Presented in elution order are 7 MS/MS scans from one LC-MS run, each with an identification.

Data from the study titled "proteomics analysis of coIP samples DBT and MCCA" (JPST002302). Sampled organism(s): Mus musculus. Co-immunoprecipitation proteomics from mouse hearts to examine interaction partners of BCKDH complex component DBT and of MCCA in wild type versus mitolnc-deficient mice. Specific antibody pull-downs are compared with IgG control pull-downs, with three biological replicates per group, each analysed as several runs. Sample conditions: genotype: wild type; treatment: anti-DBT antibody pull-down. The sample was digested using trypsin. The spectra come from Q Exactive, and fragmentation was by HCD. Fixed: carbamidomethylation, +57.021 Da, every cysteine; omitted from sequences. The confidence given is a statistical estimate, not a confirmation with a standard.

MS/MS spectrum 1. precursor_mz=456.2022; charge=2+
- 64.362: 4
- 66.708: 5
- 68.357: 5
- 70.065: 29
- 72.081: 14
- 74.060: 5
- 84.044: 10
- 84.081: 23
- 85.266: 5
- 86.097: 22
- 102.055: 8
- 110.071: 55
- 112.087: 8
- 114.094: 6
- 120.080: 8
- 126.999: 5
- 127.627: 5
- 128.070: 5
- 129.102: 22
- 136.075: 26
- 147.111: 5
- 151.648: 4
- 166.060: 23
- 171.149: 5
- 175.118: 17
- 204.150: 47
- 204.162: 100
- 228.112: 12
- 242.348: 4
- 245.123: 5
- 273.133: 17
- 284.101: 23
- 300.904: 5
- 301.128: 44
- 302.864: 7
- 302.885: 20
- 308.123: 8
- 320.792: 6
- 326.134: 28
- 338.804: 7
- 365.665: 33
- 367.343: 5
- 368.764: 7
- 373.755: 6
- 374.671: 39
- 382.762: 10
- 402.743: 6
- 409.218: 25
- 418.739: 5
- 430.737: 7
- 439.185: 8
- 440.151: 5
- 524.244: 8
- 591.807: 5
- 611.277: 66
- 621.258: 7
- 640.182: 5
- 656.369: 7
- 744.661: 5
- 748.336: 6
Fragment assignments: y5 (611.277), imm H (110.071), b2 (301.128), y6++ (374.671), y6-H2O++ (365.665), imm Y (136.075), y3 (409.218), y1 (175.118), a2 (273.133), y4 (524.244), imm F (120.080), imm R-NH3 (112.087), y6 (748.336), y2-NH3 (245.123)
Rank 1: YHSDFSR
Conf.: 99%
Other possibilities: none
PTMs: none
Monoisotopic mass: 910.3933 Da
Explained intensity: 39%
Taxon: Mus musculus
Measured neutral mass: 910.390 Da
Order taken from the database: F5-S6

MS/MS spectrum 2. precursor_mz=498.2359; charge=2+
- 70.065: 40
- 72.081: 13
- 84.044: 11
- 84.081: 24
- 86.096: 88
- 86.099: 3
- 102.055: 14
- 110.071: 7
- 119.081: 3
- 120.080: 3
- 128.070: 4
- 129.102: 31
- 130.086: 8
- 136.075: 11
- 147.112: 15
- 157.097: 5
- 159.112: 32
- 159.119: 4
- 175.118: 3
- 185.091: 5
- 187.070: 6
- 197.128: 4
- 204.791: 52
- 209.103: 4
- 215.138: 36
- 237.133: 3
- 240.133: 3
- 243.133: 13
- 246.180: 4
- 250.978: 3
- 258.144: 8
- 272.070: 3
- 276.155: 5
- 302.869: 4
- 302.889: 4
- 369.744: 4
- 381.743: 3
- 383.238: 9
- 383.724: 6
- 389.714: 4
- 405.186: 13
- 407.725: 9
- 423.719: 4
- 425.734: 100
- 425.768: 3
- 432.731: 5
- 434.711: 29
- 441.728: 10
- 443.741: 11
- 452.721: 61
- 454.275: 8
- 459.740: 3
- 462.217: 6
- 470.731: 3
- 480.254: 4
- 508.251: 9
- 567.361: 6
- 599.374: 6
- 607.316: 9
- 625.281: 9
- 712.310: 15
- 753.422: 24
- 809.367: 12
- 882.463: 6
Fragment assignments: imm P (70.065), a2 (159.112), y1-H2O (129.102), imm K-NH3 (84.081), y6 (712.310), y1 (147.112), imm E (102.055), imm V (72.081), y7++ (405.186), y7 (809.367), imm Y (136.075), imm E-H2O (84.044), y5 (625.281), y2-H2O (258.144), y1-NH3 (130.086), y4 (462.217), y2 (276.155)
Rank 1: SVPSYGEEK
Conf.: 99%
Other possibilities: none
PTMs: none
Monoisotopic mass: 994.4607 Da
Explained intensity: 31%
Taxon: Mus musculus
Measured neutral mass: 994.457 Da
Order taken from the database: S1-V2, G6-E7

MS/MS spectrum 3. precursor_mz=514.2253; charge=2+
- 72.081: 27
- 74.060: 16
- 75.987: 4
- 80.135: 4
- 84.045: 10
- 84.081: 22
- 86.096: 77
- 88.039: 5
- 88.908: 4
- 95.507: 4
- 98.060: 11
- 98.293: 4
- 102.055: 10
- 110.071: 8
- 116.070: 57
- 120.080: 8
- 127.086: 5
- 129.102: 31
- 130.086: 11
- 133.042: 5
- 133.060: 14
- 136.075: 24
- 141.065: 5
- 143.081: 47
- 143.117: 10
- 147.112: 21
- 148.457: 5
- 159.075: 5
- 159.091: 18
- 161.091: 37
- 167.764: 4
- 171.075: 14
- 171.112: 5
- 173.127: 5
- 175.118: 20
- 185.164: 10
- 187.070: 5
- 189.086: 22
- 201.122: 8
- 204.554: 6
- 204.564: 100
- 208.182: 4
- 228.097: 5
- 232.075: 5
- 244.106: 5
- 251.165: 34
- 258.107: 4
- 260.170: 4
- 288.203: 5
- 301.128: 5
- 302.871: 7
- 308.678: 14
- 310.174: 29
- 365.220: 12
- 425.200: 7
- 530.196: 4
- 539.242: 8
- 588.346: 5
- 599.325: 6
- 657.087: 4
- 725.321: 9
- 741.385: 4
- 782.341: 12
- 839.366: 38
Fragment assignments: y7 (839.366), a2 (161.091), y1-H2O (129.102), y2 (310.174), imm Y (136.075), b2 (189.086), imm K-NH3 (84.081), y1 (147.112), imm W (159.091), imm T (74.060), b2-H2O (171.075), y6 (782.341), y1-NH3 (130.086), y5 (725.321), y4 (539.242), y3 (425.200), b3-H2O (228.097), imm D (88.039), internal GGW (301.128)
Rank 1: STGGWNDYK
Conf.: 99%
Other possibilities: none
PTMs: none
Monoisotopic mass: 1026.4407 Da
Explained intensity: 36%
Taxon: Mus musculus
Measured neutral mass: 1026.436 Da
Order taken from the database: S1-T2

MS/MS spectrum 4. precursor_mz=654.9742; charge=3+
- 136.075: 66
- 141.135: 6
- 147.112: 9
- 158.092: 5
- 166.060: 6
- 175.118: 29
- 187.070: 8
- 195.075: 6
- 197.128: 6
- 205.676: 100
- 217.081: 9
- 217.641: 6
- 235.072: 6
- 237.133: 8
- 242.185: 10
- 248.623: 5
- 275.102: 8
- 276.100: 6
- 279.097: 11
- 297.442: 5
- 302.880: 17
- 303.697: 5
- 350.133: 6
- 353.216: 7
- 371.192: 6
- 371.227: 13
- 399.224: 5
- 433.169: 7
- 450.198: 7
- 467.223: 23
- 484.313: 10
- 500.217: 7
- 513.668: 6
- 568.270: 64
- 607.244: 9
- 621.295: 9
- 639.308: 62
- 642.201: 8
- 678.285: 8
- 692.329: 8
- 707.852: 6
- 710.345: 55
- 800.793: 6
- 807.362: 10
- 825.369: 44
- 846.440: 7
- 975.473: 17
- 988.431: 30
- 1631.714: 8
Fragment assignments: imm Y (136.075), y4 (568.270), y5 (639.308), y6 (710.345), y7 (825.369), y8 (988.431), y1 (175.118), y3 (467.223), b8 (975.473), b3 (371.227), internal YD (279.097), b2 (242.185), b4 (484.313), y7-H2O (807.362), y5-H2O (621.295), internal SE (217.081), y6-H2O (692.329), internal DA (187.070), b3-H2O (353.216), b7 (846.440), y3-NH3 (450.198), internal YDA (350.133), internal M(ox)S (235.072), internal EIQ (371.192), internal QM(ox) (276.100), y1-NH3 (158.092)
Rank 1: LKEIQM(ox)SEYDAATYER
Conf.: 99%
Other possibilities: none
PTMs: oxidation on M6
Monoisotopic mass: 1961.9041 Da
Explained intensity: 67%
Taxon: Mus musculus
Measured neutral mass: 1961.901 Da
Order taken from the database: L1-K2, Q5-S7, Y14-E15

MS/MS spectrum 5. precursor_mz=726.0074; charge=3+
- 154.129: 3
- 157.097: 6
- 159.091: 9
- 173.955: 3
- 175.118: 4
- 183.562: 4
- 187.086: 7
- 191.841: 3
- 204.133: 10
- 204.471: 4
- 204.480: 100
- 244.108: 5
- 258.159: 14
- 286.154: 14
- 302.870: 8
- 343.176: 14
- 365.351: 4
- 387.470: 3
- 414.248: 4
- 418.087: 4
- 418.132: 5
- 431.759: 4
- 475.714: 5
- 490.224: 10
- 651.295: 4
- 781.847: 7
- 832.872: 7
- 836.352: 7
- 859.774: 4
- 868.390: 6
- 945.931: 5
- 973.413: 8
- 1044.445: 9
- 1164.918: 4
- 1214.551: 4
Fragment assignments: b3 (343.176), a2 (258.159), b2 (286.154), y2 (204.133), y6 (490.224), y11 (1044.445), imm W (159.091), y10 (973.413), y17++ (781.847), y9 (836.352), y21++ (945.931), y14++ (651.295), y13 (1214.551)
Rank 1: VWGVATSSSSGLAHCSVGGGDGK
Conf.: 90%
Other possibilities: none
PTMs: only the fixed ones
Monoisotopic mass: 2175.0015 Da
Explained intensity: 37%
Taxon: Mus musculus
Measured neutral mass: 2175.000 Da
Order taken from the database: V1-W2, V4-T6, G11-L12, C15-V17, G18-D21, G22-K23

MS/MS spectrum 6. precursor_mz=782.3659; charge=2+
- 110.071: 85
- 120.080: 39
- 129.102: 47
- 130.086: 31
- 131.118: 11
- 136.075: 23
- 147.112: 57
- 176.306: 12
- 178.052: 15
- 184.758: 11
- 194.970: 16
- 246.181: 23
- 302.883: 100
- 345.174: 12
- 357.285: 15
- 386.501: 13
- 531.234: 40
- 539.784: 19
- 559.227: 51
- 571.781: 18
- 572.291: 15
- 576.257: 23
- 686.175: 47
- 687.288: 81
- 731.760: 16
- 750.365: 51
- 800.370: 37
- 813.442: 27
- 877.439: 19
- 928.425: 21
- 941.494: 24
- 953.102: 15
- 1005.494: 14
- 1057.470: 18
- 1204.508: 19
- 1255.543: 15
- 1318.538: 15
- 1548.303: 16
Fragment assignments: imm H (110.071), b5 (687.288), y1 (147.112), parent-CH4SO++ (750.365), b4 (559.227), y1-H2O (129.102), a4 (531.234), imm F (120.080), b6 (800.370), y1-NH3 (130.086), y7-CH4SO (813.442), y8-CH4SO (941.494), imm Y (136.075), internal YFHQ (576.257), y2 (246.181), b7 (928.425), y7 (877.439), y9-CH4SO++ (539.784), b9 (1204.508), b8 (1057.470), y9++ (571.781), b10 (1318.538), y8 (1005.494)
Rank 1: (pyro)-QYFHQLQEM(ox)NVK
Conf.: 99%
Other possibilities: none
PTMs: cyclisation to pyroglutamate on the N-terminus and oxidation on M9
Monoisotopic mass: 1562.7188 Da
Explained intensity: 70%
Taxon: Mus musculus
Measured neutral mass: 1562.717 Da
Order taken from the database: Q1-F3

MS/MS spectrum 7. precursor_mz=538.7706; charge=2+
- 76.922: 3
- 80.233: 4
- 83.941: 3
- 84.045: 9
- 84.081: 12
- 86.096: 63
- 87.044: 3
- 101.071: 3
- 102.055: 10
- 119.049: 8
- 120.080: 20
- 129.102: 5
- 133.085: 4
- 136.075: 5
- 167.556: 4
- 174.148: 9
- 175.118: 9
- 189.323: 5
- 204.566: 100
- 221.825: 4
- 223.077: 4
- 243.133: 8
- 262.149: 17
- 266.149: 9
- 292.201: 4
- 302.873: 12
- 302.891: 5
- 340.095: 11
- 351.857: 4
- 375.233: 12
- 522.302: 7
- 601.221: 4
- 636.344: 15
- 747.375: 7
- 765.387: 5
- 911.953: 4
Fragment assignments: imm L/I (86.096), imm F (120.080), y2 (262.149), y5 (636.344), y3 (375.233), imm E (102.055), a1 (84.045), y1 (175.118), y6-H2O (747.375), y4 (522.302), y6 (765.387), imm Q (101.071)
Rank 1: (pyro)-QSLENFLSR
Conf.: 99%
Other possibilities: none
PTMs: cyclisation to pyroglutamate on the N-terminus
Monoisotopic mass: 1075.5298 Da
Explained intensity: 43%
Taxon: Mus musculus
Measured neutral mass: 1075.527 Da
Order taken from the database: Q1-L3